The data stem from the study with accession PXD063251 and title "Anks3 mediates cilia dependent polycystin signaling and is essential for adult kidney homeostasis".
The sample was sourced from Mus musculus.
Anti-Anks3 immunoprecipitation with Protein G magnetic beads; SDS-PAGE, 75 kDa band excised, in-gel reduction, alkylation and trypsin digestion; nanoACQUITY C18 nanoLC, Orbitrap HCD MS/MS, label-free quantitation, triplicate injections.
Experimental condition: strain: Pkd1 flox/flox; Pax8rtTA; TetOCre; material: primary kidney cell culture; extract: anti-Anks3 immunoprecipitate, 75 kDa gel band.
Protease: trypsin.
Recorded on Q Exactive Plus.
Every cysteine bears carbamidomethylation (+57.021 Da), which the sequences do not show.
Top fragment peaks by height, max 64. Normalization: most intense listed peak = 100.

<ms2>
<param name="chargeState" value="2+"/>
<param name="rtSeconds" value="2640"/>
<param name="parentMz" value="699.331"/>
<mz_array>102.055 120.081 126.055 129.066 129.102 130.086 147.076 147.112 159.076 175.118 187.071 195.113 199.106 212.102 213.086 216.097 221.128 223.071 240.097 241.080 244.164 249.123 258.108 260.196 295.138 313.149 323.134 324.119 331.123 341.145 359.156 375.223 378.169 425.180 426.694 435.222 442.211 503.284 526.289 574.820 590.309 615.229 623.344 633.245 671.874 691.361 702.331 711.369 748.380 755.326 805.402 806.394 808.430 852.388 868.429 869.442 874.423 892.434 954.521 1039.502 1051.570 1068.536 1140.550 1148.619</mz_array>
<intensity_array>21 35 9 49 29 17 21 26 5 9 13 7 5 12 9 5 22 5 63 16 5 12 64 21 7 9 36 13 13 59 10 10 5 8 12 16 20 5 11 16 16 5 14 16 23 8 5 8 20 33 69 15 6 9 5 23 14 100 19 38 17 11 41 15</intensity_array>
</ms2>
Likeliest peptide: EQTFSGGTSQDIK (prob. 0.99)
Calculated monoisotopic mass: 1396.6470 Da | Bond coverage: 11 of 12 | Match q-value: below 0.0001 | Source protein: Thyroid hormone receptor-associated protein 3 (Thrap3, Q569Z6) | Species: Mus musculus | Neutral mass: 1396.647 Da | Residues the ladder does not order: E1-Q2
Peak annotations: {"a1": 102.055, "imm(F)": 120.081, "y1-H2O": 129.102, "y1-NH3": 130.086, "y1": 147.112, "internal GT": 159.076, "internal SQ": 216.097, "internal TF-CO": 221.128, "b2-H2O": 240.097, "b2-NH3": 241.080, "internal TF": 249.123, "b2": 258.108, "y2": 260.196, "internal SQD": 331.123, "b3-H2O": 341.145, "b3": 359.156, "y3": 375.223, "y4": 503.284, "y5": 590.309, "b6-NH3": 633.245, "y6": 691.361, "y7": 748.380, "y8": 805.402, "y9-H2O": 874.423, "y9": 892.434, "y10": 1039.502, "y11": 1140.550}